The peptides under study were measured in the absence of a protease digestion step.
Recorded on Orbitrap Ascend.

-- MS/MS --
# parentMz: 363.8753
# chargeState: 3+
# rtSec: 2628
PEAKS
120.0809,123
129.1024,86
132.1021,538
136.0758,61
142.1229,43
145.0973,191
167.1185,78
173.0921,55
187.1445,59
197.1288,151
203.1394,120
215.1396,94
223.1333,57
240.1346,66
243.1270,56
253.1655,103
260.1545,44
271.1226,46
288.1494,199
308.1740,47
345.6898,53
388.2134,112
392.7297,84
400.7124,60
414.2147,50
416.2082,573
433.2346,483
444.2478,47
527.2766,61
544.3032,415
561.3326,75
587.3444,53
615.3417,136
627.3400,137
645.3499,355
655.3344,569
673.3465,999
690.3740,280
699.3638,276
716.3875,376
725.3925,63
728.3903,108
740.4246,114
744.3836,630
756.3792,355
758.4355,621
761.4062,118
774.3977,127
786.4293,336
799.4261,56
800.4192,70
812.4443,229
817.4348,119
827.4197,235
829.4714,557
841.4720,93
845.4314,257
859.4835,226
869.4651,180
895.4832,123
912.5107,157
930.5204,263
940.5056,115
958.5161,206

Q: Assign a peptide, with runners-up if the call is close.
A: RMQKEITAL
How sure: confident, 99%

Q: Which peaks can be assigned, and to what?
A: b5 673.3465, a6 758.4355, b3 416.2082, b5-H2O 655.3344, y1 132.1021, b4 544.3032, a5 645.3499, b6 786.4293, a8 930.5204, b8 958.5161, b2 288.1494, b7-H2O 869.4651, y2 203.1394, b8-H2O 940.5056, a3 388.2134, y7-H2O(2+) 392.7297, b4-NH3 527.2766, b2-NH3 271.1226, a2 260.1545

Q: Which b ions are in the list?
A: b2, b3, b4, b5, b6 and b8.

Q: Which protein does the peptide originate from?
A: Actin, cytoplasmic 2 (ACTG1, P63261), residues 312 to 320; it is shared, with other genes numbering 6.

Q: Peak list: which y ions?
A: y1 and y2.

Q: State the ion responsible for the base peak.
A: The ion b5 gives the peak at m/z 673.3465; it corresponds to the first 5 residues (RMQKE), charge 1+.